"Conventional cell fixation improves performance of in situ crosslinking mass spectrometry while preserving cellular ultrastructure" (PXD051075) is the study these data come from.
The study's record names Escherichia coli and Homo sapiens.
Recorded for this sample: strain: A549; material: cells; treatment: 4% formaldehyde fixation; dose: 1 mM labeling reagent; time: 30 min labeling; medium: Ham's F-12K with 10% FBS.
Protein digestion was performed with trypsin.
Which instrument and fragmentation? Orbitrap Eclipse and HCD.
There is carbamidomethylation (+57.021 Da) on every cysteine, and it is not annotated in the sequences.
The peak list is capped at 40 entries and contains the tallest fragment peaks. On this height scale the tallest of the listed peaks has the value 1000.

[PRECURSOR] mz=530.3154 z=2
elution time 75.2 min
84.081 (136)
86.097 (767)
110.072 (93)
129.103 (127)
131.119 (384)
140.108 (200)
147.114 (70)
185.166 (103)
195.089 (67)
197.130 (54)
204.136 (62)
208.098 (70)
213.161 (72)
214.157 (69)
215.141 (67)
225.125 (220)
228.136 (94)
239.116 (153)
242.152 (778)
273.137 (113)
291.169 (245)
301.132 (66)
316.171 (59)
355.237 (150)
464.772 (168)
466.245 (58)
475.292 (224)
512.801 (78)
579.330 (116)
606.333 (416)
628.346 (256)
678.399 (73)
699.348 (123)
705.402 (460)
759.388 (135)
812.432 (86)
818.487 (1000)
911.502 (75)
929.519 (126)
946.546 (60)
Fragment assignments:
y1	147.114
y2	204.136
y3	291.169
y4	475.292
y5	606.333
y6	705.402
y7	818.487
y8	946.546
b2	242.152
b3	355.237
y1-H2O	129.103
y8-NH3	929.519
y8-H2O++	464.772
b2-NH3	225.125
a2	214.157
internal LV-CO	185.166
internal LV	213.161
internal MK[+56.0262]	316.171
imm K-NH3	84.081
imm L/I	86.097
Peptide: LQLVMK[+56.0262]SGK
Estimated probability: 0.90
Could also be: none in contention
Mods: propionylation on K6
Elemental formula: C47H86N12O13S
Precursor error: +0.4 ppm
Matched intensity: 69%
Bond coverage: 8 of 8
Protein: Large ribosomal subunit protein eL30 (RPL30, P62888)
Residues: 18-26
Precursor neutral mass: 1058.616 Da